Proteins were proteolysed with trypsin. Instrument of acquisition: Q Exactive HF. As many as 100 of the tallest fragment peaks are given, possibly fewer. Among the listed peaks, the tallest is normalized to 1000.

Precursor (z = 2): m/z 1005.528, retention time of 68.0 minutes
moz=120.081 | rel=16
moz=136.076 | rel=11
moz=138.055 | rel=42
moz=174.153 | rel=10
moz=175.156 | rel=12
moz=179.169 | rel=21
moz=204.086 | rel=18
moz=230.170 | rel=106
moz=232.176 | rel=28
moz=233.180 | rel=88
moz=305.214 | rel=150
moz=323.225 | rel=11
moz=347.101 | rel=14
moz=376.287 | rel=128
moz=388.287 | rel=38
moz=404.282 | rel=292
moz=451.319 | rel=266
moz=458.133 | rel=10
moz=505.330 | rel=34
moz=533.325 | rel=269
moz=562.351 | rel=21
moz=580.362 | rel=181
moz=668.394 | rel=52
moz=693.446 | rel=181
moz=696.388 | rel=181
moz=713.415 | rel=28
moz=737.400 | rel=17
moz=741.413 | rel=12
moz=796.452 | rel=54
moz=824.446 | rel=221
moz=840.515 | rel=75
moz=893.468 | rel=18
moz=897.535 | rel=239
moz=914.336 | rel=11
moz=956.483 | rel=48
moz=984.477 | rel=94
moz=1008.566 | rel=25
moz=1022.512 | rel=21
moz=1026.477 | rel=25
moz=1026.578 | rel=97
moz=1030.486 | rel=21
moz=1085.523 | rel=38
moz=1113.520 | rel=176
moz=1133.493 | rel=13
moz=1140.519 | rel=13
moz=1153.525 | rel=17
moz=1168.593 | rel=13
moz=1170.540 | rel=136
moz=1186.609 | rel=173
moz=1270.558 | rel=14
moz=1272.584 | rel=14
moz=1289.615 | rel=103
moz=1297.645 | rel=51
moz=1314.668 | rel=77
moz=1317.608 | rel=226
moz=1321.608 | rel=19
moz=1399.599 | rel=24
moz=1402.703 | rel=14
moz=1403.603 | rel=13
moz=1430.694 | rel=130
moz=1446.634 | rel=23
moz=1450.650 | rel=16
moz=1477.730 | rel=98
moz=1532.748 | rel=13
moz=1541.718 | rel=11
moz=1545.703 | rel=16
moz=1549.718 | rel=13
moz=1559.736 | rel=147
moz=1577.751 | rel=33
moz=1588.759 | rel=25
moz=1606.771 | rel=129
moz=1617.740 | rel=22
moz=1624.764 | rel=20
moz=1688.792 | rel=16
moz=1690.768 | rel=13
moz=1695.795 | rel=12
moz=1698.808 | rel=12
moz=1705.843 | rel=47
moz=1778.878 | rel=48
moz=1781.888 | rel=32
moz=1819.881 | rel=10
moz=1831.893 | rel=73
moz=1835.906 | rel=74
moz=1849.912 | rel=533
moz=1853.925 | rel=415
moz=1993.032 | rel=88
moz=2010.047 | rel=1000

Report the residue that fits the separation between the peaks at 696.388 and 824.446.
It works out to 128.058, which fits glutamine (Q) (residue mass 128.059).

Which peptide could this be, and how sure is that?
(+304.21)-VEYQC(+57.02)EGFLEK(+304.21) 99%

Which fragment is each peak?
parent+: 2010.05
b1+: 404.28
b2+: 533.33
y1+: 451.32
y5+: 897.54
b8+: 1317.61
b4+: 824.45
y2+: 580.36
b3+: 696.39
y3+: 693.45
b6+: 1113.52
y7+: 1186.61
tag ion: 305.21
b10+: 1559.74
b7+: 1170.54
b9+: 1430.69
y10+: 1606.77
a1+: 376.29
a8+: 1289.62
y9+: 1477.73
y6+: 1026.58
b5+: 984.48
y8+: 1314.67
y4+: 840.52
a4+: 796.45
a3+: 668.39
y8-NH3+: 1297.65
a5+: 956.48
a6+: 1085.52
a2+: 505.33
y10-H2O+: 1588.76
y6-H2O+: 1008.57
y2-H2O+: 562.35
immonium F: 120.08
C(+57.02)EG internal: 347.10
a9+: 1402.70
y7-H2O+: 1168.59
b10-H2O+: 1541.72
immonium Y: 136.08

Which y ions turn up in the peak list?
y1, y2, y3, y4, y5, y6, y7, y8, y9 and y10.

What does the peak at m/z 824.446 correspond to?
What appears at m/z 824.446 is b4+, namely the first 4 residues (VEYQ), charge 1+.

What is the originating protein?
Unconventional myosin-Va (Myo5a, Q9QYF3), residues 557 to 567 (not unique: other genes encoding it, 1).